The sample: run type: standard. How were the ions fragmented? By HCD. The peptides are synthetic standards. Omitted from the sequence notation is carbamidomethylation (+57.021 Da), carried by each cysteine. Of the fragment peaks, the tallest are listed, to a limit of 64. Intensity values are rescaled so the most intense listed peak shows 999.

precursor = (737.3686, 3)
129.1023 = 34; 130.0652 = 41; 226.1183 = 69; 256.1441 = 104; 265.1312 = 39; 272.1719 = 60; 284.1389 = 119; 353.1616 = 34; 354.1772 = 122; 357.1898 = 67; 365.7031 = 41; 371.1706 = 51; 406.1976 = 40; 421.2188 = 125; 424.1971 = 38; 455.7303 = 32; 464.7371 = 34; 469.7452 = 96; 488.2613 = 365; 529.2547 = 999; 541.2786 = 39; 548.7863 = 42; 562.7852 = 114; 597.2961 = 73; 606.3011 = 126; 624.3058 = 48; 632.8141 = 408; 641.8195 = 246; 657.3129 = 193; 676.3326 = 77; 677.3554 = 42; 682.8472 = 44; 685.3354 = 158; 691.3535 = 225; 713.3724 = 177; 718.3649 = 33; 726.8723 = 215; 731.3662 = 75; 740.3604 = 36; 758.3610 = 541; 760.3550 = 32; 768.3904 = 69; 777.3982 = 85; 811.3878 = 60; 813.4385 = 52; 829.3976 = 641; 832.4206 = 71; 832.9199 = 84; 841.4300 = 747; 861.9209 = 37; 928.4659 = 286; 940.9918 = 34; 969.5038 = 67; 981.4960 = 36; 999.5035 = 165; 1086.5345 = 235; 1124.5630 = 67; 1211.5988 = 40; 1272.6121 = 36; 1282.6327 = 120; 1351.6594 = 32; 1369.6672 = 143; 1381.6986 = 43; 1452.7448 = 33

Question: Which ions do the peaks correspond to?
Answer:
y2	272.1719
y4	529.2547
y4++	265.1312
y5	657.3129
y6	758.3610
y7	829.3976
y8	928.4659
y8++	464.7371
y9	999.5035
y10	1086.5345
y11	1272.6121
y12	1369.6672
y12++	685.3354
y15++	861.9209
b4	488.2613
b6	713.3724
b6++	357.1898
b7	841.4300
b7++	421.2188
b8++	469.7452
b9	1124.5630
b9++	562.7852
b10	1211.5988
b10++	606.3011
b11	1282.6327
b11++	641.8195
b12	1381.6986
b12++	691.3535
b13	1452.7448
b13++	726.8723
b14++	777.3982
y6-NH3++	371.1706
y7-H2O	811.3878
y7-H2O++	406.1976
y8-H2O++	455.7303
y9-H2O	981.4960
y12-H2O	1351.6594
y12-H2O++	676.3326
b10-H2O++	597.2961
b11-H2O++	632.8141
b12-NH3++	682.8472
b13-NH3++	718.3649
b14-H2O++	768.3904
b15-H2O++	832.4206
b15-NH3++	832.9199
a7	813.4385
p-H2O+++	731.3662
internal-PQ	226.1183
internal-PW-CO	256.1441
internal-PW	284.1389
internal-PQQ	354.1772
internal-PWSAV	541.2786

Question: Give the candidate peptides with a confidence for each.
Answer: RSPFPQQPWSAVATQPCPR
Probability correct: 0.99
Close rivals: none in contention